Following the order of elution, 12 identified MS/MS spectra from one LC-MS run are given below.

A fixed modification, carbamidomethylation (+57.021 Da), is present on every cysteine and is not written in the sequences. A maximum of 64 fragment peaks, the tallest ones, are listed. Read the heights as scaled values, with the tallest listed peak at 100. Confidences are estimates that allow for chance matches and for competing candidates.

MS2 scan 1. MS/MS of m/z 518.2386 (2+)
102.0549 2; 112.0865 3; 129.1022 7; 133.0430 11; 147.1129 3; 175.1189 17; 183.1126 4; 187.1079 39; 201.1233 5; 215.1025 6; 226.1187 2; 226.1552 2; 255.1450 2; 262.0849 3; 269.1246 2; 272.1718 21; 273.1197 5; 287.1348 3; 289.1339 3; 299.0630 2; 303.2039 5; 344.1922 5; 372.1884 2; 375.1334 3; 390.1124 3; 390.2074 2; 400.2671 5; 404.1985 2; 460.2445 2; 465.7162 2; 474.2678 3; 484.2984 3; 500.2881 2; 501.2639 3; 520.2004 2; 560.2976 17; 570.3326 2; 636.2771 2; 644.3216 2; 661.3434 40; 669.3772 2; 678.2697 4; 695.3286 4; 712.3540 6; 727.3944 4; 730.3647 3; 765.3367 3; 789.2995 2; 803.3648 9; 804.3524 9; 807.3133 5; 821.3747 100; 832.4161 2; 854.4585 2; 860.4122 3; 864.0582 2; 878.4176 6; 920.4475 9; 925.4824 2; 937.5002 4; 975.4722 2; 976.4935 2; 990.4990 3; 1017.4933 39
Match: DVCTCKPR [99%]
Measured neutral mass: 1034.463 Da
Peak assignments:
- imm(R-NH3), 112.0865
- imm(C(cam)), 133.0430
- y(1), 175.1189
- a(2), 187.1079
- b(2), 215.1025
- internal KP, 226.1552
- y(2)-NH3, 255.1450
- internal CT, 262.0849
- y(2), 272.1718
- internal CK, 289.1339
- b(3), 375.1334
- y(3), 400.2671
- y(4), 560.2976
- y(5)-NH3, 644.3216
- y(5), 661.3434
- y(6)-H2O, 803.3648
- y(6)-NH3, 804.3524
- y(6), 821.3747
- y(7), 920.4475

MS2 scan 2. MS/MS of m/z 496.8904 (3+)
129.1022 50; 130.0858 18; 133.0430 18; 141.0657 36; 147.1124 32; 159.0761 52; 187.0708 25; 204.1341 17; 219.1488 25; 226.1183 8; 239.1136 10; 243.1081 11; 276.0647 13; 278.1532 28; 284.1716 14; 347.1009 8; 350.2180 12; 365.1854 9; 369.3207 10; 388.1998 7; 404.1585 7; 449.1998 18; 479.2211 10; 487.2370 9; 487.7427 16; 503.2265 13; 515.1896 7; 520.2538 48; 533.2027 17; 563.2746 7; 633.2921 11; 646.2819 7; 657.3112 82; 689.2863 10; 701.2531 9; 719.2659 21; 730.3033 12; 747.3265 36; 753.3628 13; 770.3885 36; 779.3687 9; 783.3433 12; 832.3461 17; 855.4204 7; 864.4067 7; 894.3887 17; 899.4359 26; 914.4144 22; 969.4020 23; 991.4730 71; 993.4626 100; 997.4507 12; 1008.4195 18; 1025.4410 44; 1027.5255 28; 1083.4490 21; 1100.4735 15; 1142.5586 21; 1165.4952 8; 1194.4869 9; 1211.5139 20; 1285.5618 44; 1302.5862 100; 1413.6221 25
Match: GECDKEIHNQMK [99%]
Measured neutral mass: 1487.649 Da
Peak assignments:
- y(1)-H2O, 129.1022
- y(1)-NH3, 130.0858
- imm(C(cam)), 133.0430
- y(1), 147.1124
- a(2), 159.0761
- b(2), 187.0708
- internal NQ, 243.1081
- internal CD, 276.0647
- y(2), 278.1532
- b(3), 347.1009
- y(3)-H2O, 388.1998
- internal CDK, 404.1585
- y(4)-NH3, 503.2265
- y(4), 520.2538
- internal ECDK, 533.2027
- y(9)-NH3++, 563.2746
- y(5), 657.3112
- b(6)-H2O, 701.2531
- b(6), 719.2659
- y(6)-NH3, 753.3628
- y(6), 770.3885
- b(7), 832.3461
- y(7), 899.4359
- b(8), 969.4020
- y(8), 1027.5255
- b(9), 1083.4490
- y(9), 1142.5586
- b(10)-NH3, 1194.4869
- b(10), 1211.5139
- y(10)-NH3, 1285.5618
- y(10), 1302.5862
- y(11)-H2O, 1413.6221

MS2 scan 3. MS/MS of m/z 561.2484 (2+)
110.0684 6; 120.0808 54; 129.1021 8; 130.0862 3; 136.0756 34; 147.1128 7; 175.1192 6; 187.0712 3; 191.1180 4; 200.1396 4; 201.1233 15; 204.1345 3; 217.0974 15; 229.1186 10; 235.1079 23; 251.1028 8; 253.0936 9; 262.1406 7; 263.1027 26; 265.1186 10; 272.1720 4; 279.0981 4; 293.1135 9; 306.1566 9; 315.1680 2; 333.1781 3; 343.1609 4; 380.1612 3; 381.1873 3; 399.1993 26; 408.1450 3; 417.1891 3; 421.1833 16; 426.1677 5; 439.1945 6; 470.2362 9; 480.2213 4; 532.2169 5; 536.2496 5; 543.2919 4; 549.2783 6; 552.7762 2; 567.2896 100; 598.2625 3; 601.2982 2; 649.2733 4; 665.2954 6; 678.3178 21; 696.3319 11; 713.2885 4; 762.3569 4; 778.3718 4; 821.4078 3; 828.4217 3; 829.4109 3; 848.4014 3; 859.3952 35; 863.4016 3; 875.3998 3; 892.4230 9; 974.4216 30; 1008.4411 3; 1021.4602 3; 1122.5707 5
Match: FDYEPAHDK [99%]
Measured neutral mass: 1120.482 Da
Peak assignments:
- imm(F), 120.0808
- y(1)-H2O, 129.1021
- y(1)-NH3, 130.0862
- imm(Y), 136.0756
- y(1), 147.1128
- a(2), 235.1079
- internal DY-CO, 251.1028
- internal HD, 253.0936
- y(2), 262.1406
- b(2), 263.1027
- internal YE-CO, 265.1186
- internal DY, 279.0981
- internal YE, 293.1135
- internal PAH, 306.1566
- y(3)-H2O, 381.1873
- y(3), 399.1993
- internal PAHD, 421.1833
- b(3), 426.1677
- y(4), 470.2362
- y(5)-H2O, 549.2783
- y(5), 567.2896
- y(6)-H2O, 678.3178
- y(6), 696.3319
- y(7), 859.3952
- y(8), 974.4216
Probably co-isolated: VENLEM[Oxidation]QNK, charge 2, m/z 560.77; its peaks: b(2) 229.1186, b(3) 343.1609, y(4) 536.2496, y(5) 665.2954, y(6) 778.3718, y(7) 892.4230, y(8) 1021.4602

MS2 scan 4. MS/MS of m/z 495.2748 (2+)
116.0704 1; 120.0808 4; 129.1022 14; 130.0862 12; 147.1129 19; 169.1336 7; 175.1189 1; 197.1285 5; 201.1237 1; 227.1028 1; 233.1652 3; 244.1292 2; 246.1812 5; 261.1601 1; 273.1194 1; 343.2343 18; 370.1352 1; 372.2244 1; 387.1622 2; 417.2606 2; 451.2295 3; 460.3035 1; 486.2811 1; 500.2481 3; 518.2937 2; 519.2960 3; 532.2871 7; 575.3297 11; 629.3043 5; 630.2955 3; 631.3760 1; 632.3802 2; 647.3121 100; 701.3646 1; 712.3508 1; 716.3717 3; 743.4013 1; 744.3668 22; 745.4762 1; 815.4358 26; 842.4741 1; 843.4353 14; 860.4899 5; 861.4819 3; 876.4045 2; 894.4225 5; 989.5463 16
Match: FLRDDPVK [99%]
Measured neutral mass: 988.535 Da
Peak assignments:
- imm(F), 120.0808
- y(1)-H2O, 129.1022
- y(1)-NH3, 130.0862
- y(1), 147.1129
- internal PV-CO, 169.1336
- internal PV, 197.1285
- a(2), 233.1652
- y(2), 246.1812
- b(2), 261.1601
- y(3), 343.2343
- internal RDD, 387.1622
- b(3), 417.2606
- internal LRDD, 500.2481
- b(4), 532.2871
- b(5)-H2O, 629.3043
- b(5), 647.3121
- a(6), 716.3717
- b(6), 744.3668
- a(7), 815.4358
- y(7), 842.4741
- b(7), 843.4353
- precursor, 989.5463

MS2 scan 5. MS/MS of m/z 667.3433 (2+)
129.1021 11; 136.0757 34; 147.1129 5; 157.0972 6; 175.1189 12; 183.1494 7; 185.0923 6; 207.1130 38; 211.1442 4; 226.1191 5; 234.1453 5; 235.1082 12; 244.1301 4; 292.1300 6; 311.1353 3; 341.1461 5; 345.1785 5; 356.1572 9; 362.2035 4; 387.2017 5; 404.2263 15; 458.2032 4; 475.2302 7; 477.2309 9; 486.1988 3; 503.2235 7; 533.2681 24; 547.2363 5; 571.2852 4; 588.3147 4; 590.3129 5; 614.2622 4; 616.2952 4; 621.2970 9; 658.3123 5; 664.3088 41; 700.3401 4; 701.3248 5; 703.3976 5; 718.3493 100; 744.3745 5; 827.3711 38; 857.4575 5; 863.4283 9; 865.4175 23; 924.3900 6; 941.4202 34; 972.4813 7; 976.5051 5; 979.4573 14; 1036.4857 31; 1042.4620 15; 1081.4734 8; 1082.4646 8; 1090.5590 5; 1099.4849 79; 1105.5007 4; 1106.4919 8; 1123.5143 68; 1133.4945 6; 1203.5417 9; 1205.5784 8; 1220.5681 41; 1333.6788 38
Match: KDNLCLIDQSK [90%]
Measured neutral mass: 1332.672 Da
Peak assignments:
- y(1)-H2O, 129.1021
- y(1), 147.1129
- b(2)-H2O, 226.1191
- y(2), 234.1453
- b(2), 244.1301
- b(3)-NH3, 341.1461
- y(3)-NH3, 345.1785
- y(3), 362.2035
- y(4), 477.2309
- y(5), 590.3129
- b(5)-NH3, 614.2622
- y(6), 703.3976
- b(6), 744.3745
- b(7), 857.4575
- y(7), 863.4283
- b(8), 972.4813
- y(8), 976.5051
- y(9), 1090.5590
- y(10), 1205.5784
- precursor, 1333.6788
Probably co-isolated: AYGTNYMETQR, charge 2, m/z 667.30; its peaks: y(1) 175.1189, b(2) 235.1082, b(3) 292.1300, y(3) 404.2263, y(4) 533.2681, y(5) 664.3088, y(6) 827.3711, y(7) 941.4202, y(8) 1042.4620, y(9) 1099.4849

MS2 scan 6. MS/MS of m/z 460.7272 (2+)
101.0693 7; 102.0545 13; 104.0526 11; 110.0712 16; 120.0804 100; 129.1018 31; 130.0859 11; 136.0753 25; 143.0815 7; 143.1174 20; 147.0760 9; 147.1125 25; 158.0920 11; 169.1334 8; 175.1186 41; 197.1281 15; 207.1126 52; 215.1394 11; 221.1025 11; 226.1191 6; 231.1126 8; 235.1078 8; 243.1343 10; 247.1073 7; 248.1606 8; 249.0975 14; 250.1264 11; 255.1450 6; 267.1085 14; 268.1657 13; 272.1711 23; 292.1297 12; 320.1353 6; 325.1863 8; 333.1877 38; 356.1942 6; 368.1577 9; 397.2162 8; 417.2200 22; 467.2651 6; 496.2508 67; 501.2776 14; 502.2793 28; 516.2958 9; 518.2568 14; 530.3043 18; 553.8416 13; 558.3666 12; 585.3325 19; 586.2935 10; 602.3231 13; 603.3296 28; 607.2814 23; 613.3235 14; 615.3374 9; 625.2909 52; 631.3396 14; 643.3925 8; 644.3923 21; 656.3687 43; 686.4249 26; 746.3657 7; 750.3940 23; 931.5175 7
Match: [Gln->pyro-Glu]-QAIEYGTR [99%]
Measured neutral mass: 919.440 Da
Peak assignments:
- imm(E), 102.0545
- imm(Y), 136.0753
- y(1)-NH3, 158.0920
- y(1), 175.1186
- a(3), 268.1657
- y(3), 333.1877
- y(4), 496.2508
- y(5)-H2O, 607.2814
- y(5), 625.2909

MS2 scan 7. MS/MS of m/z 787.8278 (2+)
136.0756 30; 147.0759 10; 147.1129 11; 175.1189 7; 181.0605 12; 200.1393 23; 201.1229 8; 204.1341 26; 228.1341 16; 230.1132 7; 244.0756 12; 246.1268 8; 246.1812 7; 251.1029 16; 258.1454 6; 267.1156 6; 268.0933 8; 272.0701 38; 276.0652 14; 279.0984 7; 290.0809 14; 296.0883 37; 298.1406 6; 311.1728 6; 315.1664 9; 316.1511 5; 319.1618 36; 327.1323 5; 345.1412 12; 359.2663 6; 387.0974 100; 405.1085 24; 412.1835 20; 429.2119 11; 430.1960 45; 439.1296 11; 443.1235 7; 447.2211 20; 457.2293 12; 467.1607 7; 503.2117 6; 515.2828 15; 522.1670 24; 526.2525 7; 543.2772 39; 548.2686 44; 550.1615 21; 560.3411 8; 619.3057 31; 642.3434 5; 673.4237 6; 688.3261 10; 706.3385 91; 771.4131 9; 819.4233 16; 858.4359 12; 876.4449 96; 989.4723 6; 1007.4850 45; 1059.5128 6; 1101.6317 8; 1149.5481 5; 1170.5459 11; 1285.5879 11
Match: ECDYMGISATQDGK [99%]
Measured neutral mass: 1573.641 Da
Peak assignments:
- imm(Y), 136.0756
- y(1), 147.1129
- internal IS, 201.1229
- y(2), 204.1341
- internal TQ, 230.1132
- internal DY-CO, 251.1029
- internal GIS, 258.1454
- b(2)-H2O, 272.0701
- internal CD, 276.0652
- internal DY, 279.0984
- b(2), 290.0809
- y(3), 319.1618
- internal TQD-H2O, 327.1323
- internal TQD, 345.1412
- b(3)-H2O, 387.0974
- b(3), 405.1085
- y(4)-H2O, 429.2119
- y(4)-NH3, 430.1960
- internal CDY, 439.1296
- y(4), 447.2211
- internal DYMG, 467.1607
- y(5), 548.2686
- b(4)-H2O, 550.1615
- y(6), 619.3057
- y(7)-H2O, 688.3261
- y(7), 706.3385
- y(8), 819.4233
- y(9)-H2O, 858.4359
- y(9), 876.4449
- y(10)-H2O, 989.4723
- y(10), 1007.4850
- y(11), 1170.5459

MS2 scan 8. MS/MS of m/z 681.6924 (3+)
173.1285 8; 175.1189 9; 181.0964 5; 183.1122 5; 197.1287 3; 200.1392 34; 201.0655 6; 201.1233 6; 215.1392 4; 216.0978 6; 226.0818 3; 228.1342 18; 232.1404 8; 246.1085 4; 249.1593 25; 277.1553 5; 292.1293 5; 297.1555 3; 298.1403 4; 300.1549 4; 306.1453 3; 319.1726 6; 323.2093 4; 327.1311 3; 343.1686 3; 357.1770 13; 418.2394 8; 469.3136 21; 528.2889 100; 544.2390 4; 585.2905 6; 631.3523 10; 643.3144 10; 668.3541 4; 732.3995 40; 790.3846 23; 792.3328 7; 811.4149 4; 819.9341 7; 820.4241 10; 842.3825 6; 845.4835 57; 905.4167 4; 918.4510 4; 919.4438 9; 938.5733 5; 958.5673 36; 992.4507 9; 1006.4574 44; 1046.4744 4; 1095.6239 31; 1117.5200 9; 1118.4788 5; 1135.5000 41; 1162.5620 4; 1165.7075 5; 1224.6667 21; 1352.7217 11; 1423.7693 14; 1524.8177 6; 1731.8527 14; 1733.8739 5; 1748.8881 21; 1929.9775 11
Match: IYQNTAQEHIITNVVSGR [99%]
Measured neutral mass: 2042.055 Da
Peak assignments:
- y(1), 175.1189
- internal IT-H2O, 197.1287
- internal IT, 215.1392
- internal NT, 216.0978
- y(2), 232.1404
- a(2), 249.1593
- b(2), 277.1553
- internal YQ, 292.1293
- y(3), 319.1726
- y(4), 418.2394
- y(6), 631.3523
- y(12)-NH3++, 668.3541
- y(7), 732.3995
- y(15)-NH3++, 811.4149
- y(15)++, 819.9341
- y(8), 845.4835
- y(9), 958.5673
- y(10), 1095.6239
- y(11), 1224.6667
- y(12), 1352.7217
- y(13), 1423.7693
- y(14), 1524.8177
- y(16)-H2O, 1748.8881
- y(17), 1929.9775

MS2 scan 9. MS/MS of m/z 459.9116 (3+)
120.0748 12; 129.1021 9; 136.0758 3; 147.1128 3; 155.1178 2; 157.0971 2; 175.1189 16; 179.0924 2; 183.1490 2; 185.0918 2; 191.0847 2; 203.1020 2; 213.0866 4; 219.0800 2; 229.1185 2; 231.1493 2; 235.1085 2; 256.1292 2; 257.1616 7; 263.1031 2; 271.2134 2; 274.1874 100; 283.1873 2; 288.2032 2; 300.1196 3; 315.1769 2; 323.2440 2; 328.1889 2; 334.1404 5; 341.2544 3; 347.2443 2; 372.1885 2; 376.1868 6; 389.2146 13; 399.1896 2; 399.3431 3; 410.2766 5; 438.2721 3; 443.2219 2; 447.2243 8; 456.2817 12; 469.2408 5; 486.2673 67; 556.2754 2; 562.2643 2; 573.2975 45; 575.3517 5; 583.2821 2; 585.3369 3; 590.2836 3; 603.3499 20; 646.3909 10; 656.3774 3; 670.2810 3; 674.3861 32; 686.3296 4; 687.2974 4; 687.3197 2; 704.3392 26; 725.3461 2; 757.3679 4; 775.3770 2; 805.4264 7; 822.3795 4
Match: KVLDFAMSPDVR [99%]
Measured neutral mass: 1376.713 Da
Peak assignments:
- internal SP-CO, 157.0971
- y(1), 175.1189
- internal SP, 185.0918
- internal MS-CO, 191.0847
- internal PD, 213.0866
- internal MS, 219.0800
- internal LD, 229.1185
- internal DF-CO, 235.1085
- y(2)-NH3, 257.1616
- internal DF, 263.1031
- y(2), 274.1874
- internal SPD, 300.1196
- b(3)-H2O, 323.2440
- internal VLD, 328.1889
- internal DFA, 334.1404
- b(3), 341.2544
- y(3)-NH3, 372.1885
- internal LDF, 376.1868
- y(3), 389.2146
- internal SPDV, 399.1896
- b(4)-H2O, 438.2721
- internal LDFA, 447.2243
- b(4), 456.2817
- y(4)-NH3, 469.2408
- y(4), 486.2673
- y(5)-NH3, 556.2754
- y(5), 573.2975
- a(5), 575.3517
- b(5)-H2O, 585.3369
- b(5), 603.3499
- a(6), 646.3909
- b(6)-H2O, 656.3774
- b(6), 674.3861
- y(6)-H2O, 686.3296
- y(6)-NH3, 687.3197
- y(6), 704.3392
- y(7)-H2O, 757.3679
- y(7), 775.3770
- b(7), 805.4264

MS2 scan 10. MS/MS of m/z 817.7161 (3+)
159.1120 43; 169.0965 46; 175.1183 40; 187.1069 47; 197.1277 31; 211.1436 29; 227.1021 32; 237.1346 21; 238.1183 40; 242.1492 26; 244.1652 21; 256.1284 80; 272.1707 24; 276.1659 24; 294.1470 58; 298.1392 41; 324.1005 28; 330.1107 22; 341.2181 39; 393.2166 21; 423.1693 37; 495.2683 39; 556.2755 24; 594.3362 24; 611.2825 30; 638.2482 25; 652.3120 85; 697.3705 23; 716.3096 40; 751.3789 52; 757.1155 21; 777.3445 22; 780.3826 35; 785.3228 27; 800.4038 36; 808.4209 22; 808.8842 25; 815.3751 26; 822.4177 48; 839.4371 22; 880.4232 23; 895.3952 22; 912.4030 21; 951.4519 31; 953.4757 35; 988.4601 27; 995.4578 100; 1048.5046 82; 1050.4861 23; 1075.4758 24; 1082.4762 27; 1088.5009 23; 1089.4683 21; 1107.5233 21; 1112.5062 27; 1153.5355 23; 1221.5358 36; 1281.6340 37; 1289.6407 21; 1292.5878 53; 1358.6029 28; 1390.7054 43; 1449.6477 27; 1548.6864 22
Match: VSSAPIFHVNGDDPEAVCYVM[Oxidation]K [90%]
Measured neutral mass: 2450.126 Da
Peak assignments:
- a(2), 159.1120
- b(2)-H2O, 169.0965
- b(2), 187.1069
- b(3)-H2O, 256.1284
- y(2), 294.1470
- internal PEA, 298.1392
- y(3), 393.2166
- internal VCY, 423.1693
- internal PIFH, 495.2683
- y(4), 556.2755
- internal PIFHV, 594.3362
- y(5)-CH4SO, 652.3120
- y(5), 716.3096
- y(6)-CH4SO, 751.3789
- y(6), 815.3751
- y(7)-CH4SO, 822.4177
- b(8), 839.4371
- y(8)-CH4SO, 951.4519
- y(9)-CH4SO, 1048.5046
- y(9), 1112.5062
- b(15)-NH3, 1548.6864

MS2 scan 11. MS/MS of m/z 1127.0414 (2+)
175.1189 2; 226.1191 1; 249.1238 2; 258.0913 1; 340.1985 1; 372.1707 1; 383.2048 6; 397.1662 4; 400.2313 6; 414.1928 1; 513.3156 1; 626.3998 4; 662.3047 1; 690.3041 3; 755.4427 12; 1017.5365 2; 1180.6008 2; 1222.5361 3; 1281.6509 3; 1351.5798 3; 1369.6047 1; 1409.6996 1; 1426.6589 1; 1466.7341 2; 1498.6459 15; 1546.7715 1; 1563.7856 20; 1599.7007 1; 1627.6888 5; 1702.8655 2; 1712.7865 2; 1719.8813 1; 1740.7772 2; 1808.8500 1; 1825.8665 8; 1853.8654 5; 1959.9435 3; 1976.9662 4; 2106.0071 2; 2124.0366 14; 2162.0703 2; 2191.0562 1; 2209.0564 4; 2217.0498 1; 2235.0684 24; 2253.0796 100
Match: EFPCRPGQTYFDELLPGAR [99%]
Measured neutral mass: 2252.068 Da
Peak assignments:
- y(1), 175.1189
- internal PGA, 226.1191
- a(2), 249.1238
- internal PC, 258.0913
- y(4)-NH3, 383.2048
- y(4), 400.2313
- internal PCR, 414.1928
- y(5), 513.3156
- y(6), 626.3998
- a(5), 662.3047
- b(5), 690.3041
- y(7), 755.4427
- y(9), 1017.5365
- y(10), 1180.6008
- y(11), 1281.6509
- y(12), 1409.6996
- y(13), 1466.7341
- b(12), 1498.6459
- y(14), 1563.7856
- a(13), 1599.7007
- b(13), 1627.6888
- y(15)-NH3, 1702.8655
- a(14), 1712.7865
- y(15), 1719.8813
- b(14), 1740.7772
- a(15), 1825.8665
- b(15), 1853.8654
- y(17)-NH3, 1959.9435
- y(17), 1976.9662
- y(18), 2124.0366
- precursor, 2253.0796

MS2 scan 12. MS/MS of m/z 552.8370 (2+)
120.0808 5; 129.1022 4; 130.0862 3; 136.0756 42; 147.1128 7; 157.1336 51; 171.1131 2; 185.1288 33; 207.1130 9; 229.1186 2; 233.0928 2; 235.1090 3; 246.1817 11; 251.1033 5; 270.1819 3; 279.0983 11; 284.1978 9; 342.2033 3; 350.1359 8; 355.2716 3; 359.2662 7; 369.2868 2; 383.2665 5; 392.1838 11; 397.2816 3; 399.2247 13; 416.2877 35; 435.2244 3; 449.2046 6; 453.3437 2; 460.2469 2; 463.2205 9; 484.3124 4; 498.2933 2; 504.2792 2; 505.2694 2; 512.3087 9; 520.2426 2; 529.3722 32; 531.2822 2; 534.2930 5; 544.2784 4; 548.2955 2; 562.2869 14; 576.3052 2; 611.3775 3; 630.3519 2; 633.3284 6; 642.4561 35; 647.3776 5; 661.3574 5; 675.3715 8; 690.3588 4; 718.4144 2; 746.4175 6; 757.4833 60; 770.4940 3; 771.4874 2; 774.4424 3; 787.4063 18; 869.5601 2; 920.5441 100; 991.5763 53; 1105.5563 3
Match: LAYDIIGLVK [99%]
Measured neutral mass: 1103.659 Da
Peak assignments:
- y(1)-H2O, 129.1022
- y(1)-NH3, 130.0862
- imm(Y), 136.0756
- y(1), 147.1128
- a(2), 157.1336
- internal IG, 171.1131
- b(2), 185.1288
- internal AY-CO, 207.1130
- internal DI, 229.1186
- internal AY, 235.1090
- y(2), 246.1817
- internal YD-CO, 251.1033
- internal GLV, 270.1819
- internal YD, 279.0983
- internal IIG, 284.1978
- internal DII, 342.2033
- internal AYD, 350.1359
- y(3), 359.2662
- internal IGLV, 383.2665
- internal YDI, 392.1838
- internal IIGL, 397.2816
- internal DIIG, 399.2247
- y(4), 416.2877
- a(4), 435.2244
- b(4), 463.2205
- internal YDII, 505.2694
- y(5), 529.3722
- b(5), 576.3052
- y(6), 642.4561
- y(7), 757.4833
- y(8), 920.5441
- y(9), 991.5763

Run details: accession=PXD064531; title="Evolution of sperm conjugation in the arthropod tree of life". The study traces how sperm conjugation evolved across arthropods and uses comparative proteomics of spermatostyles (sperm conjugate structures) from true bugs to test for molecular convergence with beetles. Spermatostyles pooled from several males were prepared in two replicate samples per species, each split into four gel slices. Recorded for this sample: organism: Cuerna striata; material: spermatostyles (pooled from several males); extract: SDS-PAGE gel slice, in-gel tryptic digest; fraction: gel slice 2. Protein cleavage by trypsin. MS instrument: Orbitrap Fusion Lumos.